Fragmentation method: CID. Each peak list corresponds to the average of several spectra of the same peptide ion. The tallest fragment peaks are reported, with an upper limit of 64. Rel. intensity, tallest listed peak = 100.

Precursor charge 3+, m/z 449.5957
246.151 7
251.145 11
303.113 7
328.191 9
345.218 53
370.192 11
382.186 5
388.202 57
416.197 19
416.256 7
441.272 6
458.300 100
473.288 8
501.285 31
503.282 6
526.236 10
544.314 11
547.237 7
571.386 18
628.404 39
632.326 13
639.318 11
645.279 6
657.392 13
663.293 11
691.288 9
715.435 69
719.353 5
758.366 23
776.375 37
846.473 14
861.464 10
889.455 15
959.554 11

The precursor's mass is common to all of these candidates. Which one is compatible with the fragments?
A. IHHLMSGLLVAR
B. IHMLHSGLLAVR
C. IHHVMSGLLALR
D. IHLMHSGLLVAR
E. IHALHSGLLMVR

Chosen: A (IHHLMSGLLVAR). Ion matches (b and y): 15 for A, 11 for B, 3 for C, 11 for D and 1 for E.

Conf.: 99%
Annotated peaks: 458.300 y4 | 715.435 y7 | 388.202 b3 | 345.218 y3 | 628.404 y6 | 776.375 b7 | 501.285 b4 | 758.366 b7-H2O | 571.386 y5 | 889.455 b8 | 846.473 y8 | 632.326 b5 | 959.554 y9 | 251.145 b2 | 370.192 b3-H2O | 861.464 a8 | 328.191 y3-NH3 | 473.288 a4 | 246.151 y2 | 441.272 y4-NH3 | 719.353 b6 | 382.186 int. HLM